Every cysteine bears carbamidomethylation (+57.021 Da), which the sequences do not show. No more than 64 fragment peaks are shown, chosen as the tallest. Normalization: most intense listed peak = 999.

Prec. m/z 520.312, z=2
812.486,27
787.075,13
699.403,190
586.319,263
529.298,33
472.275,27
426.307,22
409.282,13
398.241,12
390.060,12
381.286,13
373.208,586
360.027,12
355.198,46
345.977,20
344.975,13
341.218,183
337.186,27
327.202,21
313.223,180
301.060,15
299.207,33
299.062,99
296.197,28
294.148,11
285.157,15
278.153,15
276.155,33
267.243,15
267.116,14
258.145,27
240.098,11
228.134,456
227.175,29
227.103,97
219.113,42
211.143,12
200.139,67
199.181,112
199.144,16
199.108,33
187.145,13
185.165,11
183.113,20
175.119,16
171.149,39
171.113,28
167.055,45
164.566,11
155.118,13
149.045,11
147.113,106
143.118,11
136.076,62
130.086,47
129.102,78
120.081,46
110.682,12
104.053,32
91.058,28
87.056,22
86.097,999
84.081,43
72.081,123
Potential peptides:
#1 GGLIIGGVPEK | 0.99
Calculated mass: 1038.6073 Da | Explained intensity: 82% | Bond coverage: 8 of 10 | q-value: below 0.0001 | Precursor neutral mass: 1038.609 Da | Residues whose order the peaks leave open: G1-L3
Annotation: [(147.113, "y1"), (276.155, "y2"), (373.208, "y3"), (472.275, "y4"), (529.298, "y5"), (586.319, "y6"), (699.403, "y7"), (812.486, "y8"), (228.134, "b3"), (341.218, "b4"), (129.102, "y1-H2O"), (130.086, "y1-NH3"), (258.145, "y2-H2O"), (355.198, "y3-H2O"), (87.056, "a2"), (200.139, "a3"), (313.223, "a4"), (143.118, "GL-CO internal"), (171.113, "GL internal"), (199.108, "PE-CO internal"), (199.181, "LI-CO internal"), (227.103, "PE internal"), (227.175, "LI internal"), (327.202, "IGGV internal"), (72.081, "immonium V"), (84.081, "immonium K-NH3"), (86.097, "immonium L/I")]

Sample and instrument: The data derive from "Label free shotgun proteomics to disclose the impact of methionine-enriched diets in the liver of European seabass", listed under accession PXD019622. The specimen is from Dicentrarchus labrax. Sample details: material: liver; time: 85 days of feeding. Enzymatic digestion was performed using trypsin. The measurements were made on Q Exactive.